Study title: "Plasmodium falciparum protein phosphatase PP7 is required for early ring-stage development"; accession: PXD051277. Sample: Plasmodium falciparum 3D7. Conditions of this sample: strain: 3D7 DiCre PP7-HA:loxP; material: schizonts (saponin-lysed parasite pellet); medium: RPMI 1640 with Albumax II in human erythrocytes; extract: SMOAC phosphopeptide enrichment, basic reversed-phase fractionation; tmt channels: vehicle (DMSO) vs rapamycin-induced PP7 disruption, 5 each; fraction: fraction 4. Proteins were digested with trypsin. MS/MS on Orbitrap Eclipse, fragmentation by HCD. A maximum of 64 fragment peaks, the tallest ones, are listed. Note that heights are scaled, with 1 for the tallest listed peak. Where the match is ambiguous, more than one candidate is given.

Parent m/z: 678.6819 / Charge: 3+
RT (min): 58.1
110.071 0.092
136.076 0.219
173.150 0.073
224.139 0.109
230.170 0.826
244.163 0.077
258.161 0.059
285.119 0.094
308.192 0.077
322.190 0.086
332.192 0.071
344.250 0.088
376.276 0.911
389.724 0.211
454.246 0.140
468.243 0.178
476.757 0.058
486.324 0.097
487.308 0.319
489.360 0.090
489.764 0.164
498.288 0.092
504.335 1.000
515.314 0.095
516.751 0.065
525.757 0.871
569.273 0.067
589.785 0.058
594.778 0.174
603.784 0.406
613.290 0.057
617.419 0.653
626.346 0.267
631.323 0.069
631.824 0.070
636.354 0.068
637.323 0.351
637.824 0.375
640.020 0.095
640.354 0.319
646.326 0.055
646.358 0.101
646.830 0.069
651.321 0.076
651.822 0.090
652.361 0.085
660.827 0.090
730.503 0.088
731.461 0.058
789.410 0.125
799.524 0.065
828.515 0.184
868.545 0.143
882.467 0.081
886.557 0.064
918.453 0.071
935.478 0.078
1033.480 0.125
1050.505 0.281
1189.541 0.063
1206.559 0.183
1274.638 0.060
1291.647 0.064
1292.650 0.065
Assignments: 376.276 [y(1)], 504.335 [y(2)], 617.419 [y(3)], 730.503 [y(4)], 515.314 [b(2)], 258.161 [b(2)++], 322.190 [b(3)++], 935.478 [b(5)], 468.243 [b(5)++], 1050.505 [b(6)], 525.757 [b(6)++], 569.273 [b(7)++], 486.324 [y(2)-H2O], 487.308 [y(2)-NH3], 799.524 [y(5)-H3PO4], 886.557 [y(6)-H3PO4], 498.288 [b(2)-NH3], 626.346 [b(3)-NH3], 789.410 [b(4)-NH3], 918.453 [b(5)-NH3], 1033.480 [b(6)-NH3], 516.751 [b(6)-H2O++], 1206.559 [b(8)-H3PO4], 603.784 [b(8)-H3PO4++], 136.076 [immonium Y], 230.170 [tag ion]
Possible sequences:
1. [+229.1629]-REQYEDSS[+79.9663]IIQK[+229.1629]	98%
Modifications: a TMT 6/10/11-plex tag on the N-terminus, phosphorylation on S8 and a TMT 6/10/11-plex tag on K12 | Formula: C79[13C]8H143N20[15N]2O31P | Theoretical neutral mass: 2033.0236 Da | Precursor mass error: +0.1 ppm | Intensity explained: 63% | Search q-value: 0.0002 | Source protein: Uncharacterized protein (PF3D7_0910200, Q8I350) | Residues whose order the peaks leave open: R1-E2, Y4-E5